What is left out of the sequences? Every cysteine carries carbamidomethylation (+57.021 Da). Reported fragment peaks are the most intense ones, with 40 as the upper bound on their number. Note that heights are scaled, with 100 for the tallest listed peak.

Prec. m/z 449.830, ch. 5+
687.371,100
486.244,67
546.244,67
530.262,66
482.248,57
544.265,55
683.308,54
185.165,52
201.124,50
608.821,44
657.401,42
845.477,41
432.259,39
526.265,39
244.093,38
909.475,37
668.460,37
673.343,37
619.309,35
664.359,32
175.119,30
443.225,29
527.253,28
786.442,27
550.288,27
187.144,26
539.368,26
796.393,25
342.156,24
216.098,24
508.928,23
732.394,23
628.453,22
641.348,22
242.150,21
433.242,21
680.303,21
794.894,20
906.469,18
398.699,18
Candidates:
  LTNNTLDQEGHIILHSM[Oxidation]HR: 99%
Modifications: oxidation on M17
Chemical formula: C94H153N31O31S
Bond coverage: 10 of 18
From protein: MAX gene-associated protein (MGA, Q8IWI9)
Location: 181-199
Organism: Homo sapiens
Precursor neutral mass: 2244.114 Da
Annotated peaks: 175.12 -> y1, 187.14 -> a2, 216.10 -> TN internal, 244.09 -> DQ internal, 342.16 -> y5^2+, 398.70 -> y6^2+, 443.23 -> b4, 482.25 -> y4-64, 526.27 -> b5-18, 527.25 -> b5-17, 530.26 -> y13^3+, 544.27 -> b5, 546.24 -> y4, 608.82 -> y10^2+, 619.31 -> y5-64, 641.35 -> y11-64^2+, 673.34 -> y11^2+, 683.31 -> y5, 732.39 -> y6-64, 794.89 -> y13^2+, 796.39 -> y6, 845.48 -> y7-64, 909.48 -> y7

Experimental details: Source organism: Homo sapiens. Sample details: strain: U2OS; treatment: untreated; time: 0 h; extract: His10-SUMO-2 conjugate purification (denaturing). Digestion protease: trypsin. Peptide fragmentation: HCD.